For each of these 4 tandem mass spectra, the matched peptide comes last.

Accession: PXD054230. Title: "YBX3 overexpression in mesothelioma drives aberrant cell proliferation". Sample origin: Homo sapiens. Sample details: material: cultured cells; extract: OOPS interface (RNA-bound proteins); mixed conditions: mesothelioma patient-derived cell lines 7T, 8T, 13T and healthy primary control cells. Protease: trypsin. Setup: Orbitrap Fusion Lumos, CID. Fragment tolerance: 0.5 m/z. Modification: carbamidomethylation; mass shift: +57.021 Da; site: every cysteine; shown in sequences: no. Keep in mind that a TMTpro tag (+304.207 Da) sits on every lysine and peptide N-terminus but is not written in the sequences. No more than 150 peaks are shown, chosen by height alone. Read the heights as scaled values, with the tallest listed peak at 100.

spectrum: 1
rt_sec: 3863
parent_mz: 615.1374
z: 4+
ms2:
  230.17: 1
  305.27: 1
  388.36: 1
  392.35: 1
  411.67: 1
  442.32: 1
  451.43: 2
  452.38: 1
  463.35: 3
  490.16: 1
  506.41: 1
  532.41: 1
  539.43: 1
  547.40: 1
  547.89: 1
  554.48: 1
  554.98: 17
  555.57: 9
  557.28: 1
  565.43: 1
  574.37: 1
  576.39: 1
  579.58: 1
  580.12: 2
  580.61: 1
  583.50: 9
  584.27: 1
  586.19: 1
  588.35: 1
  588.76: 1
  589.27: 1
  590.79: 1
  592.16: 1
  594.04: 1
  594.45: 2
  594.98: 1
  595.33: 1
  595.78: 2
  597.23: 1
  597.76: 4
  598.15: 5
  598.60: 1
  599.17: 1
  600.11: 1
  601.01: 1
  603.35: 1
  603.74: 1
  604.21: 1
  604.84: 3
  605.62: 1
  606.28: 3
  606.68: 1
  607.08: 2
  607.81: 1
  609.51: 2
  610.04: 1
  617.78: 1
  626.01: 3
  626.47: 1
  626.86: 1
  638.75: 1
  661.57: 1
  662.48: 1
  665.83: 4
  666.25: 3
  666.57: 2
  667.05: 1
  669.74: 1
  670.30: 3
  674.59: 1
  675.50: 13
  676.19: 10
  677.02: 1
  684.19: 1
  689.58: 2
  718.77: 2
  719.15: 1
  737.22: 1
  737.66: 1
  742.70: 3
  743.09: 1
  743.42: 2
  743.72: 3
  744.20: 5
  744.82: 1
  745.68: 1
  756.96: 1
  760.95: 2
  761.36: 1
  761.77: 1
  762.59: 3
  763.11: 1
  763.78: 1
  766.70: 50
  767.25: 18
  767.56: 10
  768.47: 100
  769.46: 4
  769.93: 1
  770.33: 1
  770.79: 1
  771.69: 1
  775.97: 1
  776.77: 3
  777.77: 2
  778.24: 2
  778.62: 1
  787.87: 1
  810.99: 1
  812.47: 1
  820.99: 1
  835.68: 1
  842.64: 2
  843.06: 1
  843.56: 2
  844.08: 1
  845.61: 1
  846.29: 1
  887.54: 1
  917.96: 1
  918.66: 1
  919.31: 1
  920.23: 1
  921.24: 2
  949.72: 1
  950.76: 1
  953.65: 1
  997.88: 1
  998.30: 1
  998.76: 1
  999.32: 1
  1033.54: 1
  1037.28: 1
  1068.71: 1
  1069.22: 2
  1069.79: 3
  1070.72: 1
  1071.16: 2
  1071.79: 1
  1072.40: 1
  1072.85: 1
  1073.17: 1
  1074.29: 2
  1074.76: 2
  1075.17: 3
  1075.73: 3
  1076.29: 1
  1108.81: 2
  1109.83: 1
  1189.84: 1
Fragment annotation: y4^2+ at 554.98, b2 at 463.35, b8^2+ at 626.01, b9^2+ at 675.50
Proposed sequence: SAPGGGSKVPQKK [0.90]
Elemental formula: C85[13C]28H193N21[15N]8O29
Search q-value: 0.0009

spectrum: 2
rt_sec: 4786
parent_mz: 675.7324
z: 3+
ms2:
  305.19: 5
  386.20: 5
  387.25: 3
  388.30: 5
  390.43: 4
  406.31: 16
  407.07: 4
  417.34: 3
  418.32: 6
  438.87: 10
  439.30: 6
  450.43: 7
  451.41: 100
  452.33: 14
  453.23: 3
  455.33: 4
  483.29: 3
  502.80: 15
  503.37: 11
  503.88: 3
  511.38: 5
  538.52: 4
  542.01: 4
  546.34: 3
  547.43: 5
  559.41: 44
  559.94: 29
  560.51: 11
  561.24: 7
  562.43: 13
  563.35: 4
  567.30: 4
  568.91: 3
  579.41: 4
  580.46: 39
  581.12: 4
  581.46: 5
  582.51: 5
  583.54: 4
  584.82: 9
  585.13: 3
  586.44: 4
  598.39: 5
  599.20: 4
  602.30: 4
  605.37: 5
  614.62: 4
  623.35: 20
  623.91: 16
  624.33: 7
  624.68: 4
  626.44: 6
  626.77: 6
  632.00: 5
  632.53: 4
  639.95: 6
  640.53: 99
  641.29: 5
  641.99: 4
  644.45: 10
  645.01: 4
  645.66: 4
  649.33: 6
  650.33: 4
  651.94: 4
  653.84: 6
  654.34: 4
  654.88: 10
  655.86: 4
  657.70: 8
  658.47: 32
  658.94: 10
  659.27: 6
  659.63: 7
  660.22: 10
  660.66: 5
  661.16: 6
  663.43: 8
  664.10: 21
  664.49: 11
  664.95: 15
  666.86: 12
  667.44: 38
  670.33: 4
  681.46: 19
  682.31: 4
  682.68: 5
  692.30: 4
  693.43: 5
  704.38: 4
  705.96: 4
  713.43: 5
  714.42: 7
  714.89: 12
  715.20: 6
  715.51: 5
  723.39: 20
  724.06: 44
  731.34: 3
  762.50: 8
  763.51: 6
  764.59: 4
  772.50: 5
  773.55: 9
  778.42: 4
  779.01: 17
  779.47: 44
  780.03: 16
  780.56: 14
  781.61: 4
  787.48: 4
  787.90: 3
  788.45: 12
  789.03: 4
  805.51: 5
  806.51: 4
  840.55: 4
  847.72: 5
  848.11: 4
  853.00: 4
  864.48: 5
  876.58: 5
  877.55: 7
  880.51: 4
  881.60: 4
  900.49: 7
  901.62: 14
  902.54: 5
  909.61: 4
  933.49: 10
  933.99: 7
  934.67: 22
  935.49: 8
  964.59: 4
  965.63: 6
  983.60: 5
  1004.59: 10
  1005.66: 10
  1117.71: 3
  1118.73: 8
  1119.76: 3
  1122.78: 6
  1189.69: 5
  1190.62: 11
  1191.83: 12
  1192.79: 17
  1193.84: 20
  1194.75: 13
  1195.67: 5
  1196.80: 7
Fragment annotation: y1 at 451.41, y2 at 580.46, y3 at 681.46, y4 at 780.56, b1 at 406.31, b2 at 503.37, b5 at 876.58, b6 at 1004.59, b6^2+ at 502.80, b7 at 1117.71, b7^2+ at 559.41, b10^2+ at 723.39, y2-H2O at 562.43, y3-H2O at 663.43, b9-H2O^2+ at 664.10, b11-H2O^2+ at 779.01, y1 iso1 at 452.33, y3 iso1 at 682.31, y4 iso1 at 781.61
Proposed sequence: TPPYLQLQVTEK [0.99]
Elemental formula: C81[13C]14H155N17[15N]4O26
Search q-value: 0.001

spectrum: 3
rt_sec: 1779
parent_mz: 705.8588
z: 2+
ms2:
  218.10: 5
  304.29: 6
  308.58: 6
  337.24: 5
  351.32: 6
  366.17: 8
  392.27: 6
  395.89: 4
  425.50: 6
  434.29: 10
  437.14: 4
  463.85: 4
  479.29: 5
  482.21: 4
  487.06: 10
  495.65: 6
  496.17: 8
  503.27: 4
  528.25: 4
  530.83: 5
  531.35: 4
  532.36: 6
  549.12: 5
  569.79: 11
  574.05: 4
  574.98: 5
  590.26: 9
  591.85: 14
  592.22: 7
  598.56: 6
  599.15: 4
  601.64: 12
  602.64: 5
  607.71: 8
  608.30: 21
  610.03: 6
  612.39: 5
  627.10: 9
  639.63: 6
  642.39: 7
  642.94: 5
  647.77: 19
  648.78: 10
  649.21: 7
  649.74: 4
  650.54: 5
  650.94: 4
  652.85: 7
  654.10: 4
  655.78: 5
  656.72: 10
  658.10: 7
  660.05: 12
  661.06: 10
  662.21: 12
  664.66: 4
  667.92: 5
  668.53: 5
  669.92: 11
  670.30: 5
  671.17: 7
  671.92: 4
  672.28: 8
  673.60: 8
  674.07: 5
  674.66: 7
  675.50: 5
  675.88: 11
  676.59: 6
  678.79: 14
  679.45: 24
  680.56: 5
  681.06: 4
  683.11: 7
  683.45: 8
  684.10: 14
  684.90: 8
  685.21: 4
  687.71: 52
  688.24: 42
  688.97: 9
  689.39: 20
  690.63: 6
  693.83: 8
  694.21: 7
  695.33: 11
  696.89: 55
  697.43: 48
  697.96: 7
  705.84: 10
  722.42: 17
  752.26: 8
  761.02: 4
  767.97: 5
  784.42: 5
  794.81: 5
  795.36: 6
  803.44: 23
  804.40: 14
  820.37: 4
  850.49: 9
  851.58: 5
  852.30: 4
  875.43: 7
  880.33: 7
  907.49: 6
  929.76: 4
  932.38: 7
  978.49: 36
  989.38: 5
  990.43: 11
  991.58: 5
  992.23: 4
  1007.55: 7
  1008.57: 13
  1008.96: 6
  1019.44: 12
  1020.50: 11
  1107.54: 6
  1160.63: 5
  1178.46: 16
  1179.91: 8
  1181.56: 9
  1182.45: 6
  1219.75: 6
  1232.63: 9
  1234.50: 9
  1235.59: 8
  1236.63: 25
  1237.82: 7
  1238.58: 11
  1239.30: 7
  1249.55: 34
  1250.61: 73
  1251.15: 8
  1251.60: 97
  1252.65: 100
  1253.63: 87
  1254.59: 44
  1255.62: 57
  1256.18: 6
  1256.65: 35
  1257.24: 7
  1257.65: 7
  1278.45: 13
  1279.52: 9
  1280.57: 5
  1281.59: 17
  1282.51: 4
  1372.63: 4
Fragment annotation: y2 at 304.29, y6 at 689.39, y7 at 803.44, y8 at 932.38, y9 at 1019.44, b1 at 392.27, b2 at 479.29, b3 at 608.30, b4 at 722.42, b5 at 850.49, b6 at 907.49, b7 at 1008.57, b8 at 1107.54, b9 at 1236.63, b3-H2O at 590.26, b7-H2O at 990.43, parent-H2O^2+ at 696.89, y7 iso1 at 804.40, b5 iso1 at 851.58, b9 iso1 at 1237.82
Proposed sequence: SSENQGTVER [0.90]
Elemental formula: C50[13C]7H96N16[15N]2O23
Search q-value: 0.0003

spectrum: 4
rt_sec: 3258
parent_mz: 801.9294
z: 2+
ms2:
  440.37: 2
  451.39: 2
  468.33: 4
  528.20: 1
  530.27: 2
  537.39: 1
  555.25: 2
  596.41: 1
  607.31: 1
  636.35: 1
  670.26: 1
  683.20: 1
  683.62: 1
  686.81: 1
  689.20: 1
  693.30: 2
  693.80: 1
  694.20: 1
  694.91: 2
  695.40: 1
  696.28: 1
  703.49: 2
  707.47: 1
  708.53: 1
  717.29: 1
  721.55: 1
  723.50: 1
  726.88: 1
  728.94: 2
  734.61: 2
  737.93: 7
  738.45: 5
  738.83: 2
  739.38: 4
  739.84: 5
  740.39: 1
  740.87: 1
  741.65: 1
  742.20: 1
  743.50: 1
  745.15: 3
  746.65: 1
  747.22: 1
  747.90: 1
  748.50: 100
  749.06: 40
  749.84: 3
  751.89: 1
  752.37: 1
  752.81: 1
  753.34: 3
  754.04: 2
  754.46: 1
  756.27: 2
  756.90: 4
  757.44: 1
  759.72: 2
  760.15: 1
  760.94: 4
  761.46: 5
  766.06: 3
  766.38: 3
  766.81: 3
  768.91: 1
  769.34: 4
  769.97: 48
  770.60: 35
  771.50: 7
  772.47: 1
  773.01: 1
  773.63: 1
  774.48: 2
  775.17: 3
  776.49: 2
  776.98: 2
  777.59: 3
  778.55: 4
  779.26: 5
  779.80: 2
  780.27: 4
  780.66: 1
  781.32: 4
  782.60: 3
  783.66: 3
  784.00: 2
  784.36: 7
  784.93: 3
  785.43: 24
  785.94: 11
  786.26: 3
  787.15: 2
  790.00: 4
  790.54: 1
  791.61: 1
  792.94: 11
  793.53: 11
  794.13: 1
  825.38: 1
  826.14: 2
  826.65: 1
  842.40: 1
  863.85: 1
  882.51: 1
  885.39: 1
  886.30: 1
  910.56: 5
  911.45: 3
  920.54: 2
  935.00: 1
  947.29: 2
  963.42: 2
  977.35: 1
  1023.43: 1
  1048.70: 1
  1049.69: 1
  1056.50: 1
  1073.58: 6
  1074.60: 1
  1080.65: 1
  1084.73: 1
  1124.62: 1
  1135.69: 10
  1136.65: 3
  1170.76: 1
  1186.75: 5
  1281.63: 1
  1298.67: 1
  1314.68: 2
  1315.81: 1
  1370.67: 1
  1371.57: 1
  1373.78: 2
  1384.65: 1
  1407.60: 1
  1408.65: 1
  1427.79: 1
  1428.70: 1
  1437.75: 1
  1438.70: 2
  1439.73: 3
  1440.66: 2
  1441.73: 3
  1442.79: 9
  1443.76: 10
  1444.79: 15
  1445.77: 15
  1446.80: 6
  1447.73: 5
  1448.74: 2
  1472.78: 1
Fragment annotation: y5 at 693.30, y7 at 920.54, y9 at 1135.69, b1 at 468.33, b5 at 910.56, b6 at 1073.58, b7 at 1186.75, a4 at 769.34, parent-H2O^2+ at 792.94, b5 iso1 at 911.45, b6 iso1 at 1074.60, y9 iso1 at 1136.65
Proposed sequence: YSQNIYIQNR [0.90]
Elemental formula: C65[13C]7H112N18[15N]2O21
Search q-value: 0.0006